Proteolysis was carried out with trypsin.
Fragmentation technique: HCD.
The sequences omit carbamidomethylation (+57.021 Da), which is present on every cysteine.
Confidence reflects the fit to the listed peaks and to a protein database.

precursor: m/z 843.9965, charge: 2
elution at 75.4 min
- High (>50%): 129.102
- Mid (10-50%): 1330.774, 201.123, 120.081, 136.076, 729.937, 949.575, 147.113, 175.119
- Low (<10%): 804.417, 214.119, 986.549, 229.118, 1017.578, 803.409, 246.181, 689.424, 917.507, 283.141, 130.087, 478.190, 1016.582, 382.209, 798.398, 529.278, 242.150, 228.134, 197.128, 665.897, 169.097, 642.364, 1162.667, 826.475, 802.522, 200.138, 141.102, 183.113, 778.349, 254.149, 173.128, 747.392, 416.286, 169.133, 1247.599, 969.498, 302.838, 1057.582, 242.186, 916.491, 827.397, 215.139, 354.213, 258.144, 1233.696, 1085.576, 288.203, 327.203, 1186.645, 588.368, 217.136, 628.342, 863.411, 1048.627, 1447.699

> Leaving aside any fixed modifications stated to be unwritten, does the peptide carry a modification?
No.

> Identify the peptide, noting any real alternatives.
DIKPANVFITATGIVK - high, 99%

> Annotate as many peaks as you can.
147.113,y1
246.181,y2
416.286,y4
588.368,y6
689.424,y7
949.575,y9
1048.627,y10
1162.667,y11
1233.696,y12
1330.774,y13
665.897,y13^2
729.937,y14^2
229.118,b2
129.102,y1-H2O
130.087,y1-NH3
201.123,a2
283.141,internal PAN
382.209,internal PANV
529.278,internal PANVF
642.364,internal PANVFI
120.081,imm. F